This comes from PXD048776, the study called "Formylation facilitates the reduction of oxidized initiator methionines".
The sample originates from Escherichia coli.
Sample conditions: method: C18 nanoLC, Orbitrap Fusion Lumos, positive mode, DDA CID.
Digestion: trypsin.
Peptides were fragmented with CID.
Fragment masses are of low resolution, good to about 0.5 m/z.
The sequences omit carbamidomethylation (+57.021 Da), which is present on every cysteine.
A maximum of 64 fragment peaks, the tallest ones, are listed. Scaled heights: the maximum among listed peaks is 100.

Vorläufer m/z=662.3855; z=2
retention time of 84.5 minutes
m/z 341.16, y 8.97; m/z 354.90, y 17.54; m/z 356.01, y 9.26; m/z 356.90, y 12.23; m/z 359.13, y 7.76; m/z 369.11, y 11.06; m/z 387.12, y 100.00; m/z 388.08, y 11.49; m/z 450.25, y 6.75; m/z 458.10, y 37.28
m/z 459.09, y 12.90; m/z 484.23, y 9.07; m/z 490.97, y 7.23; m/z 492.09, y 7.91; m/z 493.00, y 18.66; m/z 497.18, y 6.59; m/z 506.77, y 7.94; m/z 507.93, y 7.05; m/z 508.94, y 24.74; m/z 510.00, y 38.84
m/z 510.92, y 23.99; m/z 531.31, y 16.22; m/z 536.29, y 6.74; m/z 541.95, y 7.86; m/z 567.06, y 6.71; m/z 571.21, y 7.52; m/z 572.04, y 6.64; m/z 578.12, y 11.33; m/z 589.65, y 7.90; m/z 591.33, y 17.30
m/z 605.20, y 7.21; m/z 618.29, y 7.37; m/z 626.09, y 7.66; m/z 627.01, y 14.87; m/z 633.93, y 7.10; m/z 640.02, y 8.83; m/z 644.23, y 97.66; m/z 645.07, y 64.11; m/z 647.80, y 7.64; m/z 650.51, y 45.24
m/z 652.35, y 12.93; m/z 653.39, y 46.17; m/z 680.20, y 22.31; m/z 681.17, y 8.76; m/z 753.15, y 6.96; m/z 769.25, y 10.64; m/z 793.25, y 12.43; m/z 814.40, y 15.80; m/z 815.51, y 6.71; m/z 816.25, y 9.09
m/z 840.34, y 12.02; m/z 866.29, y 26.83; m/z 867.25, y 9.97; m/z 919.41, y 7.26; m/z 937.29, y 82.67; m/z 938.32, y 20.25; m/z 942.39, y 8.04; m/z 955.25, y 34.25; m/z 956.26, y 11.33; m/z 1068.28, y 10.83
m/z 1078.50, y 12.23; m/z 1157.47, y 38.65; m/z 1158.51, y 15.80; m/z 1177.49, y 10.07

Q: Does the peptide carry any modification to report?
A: Yes (cyclisation to pyroglutamate on the N-terminus).

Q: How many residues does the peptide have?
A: It contains 13 residues.

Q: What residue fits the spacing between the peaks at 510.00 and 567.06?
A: The observed gap, 57.06, agrees with the residue mass of glycine (G), 57.02.

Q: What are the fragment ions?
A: 359.13 (y3 +IVK), 531.31 (y5 +TA), 644.23 (y6 +I), 814.40 (y8 +GI), 942.39 (y9 +Q), 571.21 (y11²⁺ +AQ), 510.00 (b5), 567.06 (b6 +G), 680.20 (b7 +I), 793.25 (b8 +I), 1078.50 (b11 +TAI), 1177.49 (b12 +V), 341.16 (y3-H2O), 492.09 (b5-H2O), 493.00 (b5-NH3), 653.39 (p-H2O²⁺), 681.17 (b7+i), 815.51 (y8+i)

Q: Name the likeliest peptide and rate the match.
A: [Gln->pyro-Glu]-QAAQQGIITAIVK (secure, 99%)

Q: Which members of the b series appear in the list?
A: b5, b6, b7, b8, b11 and b12.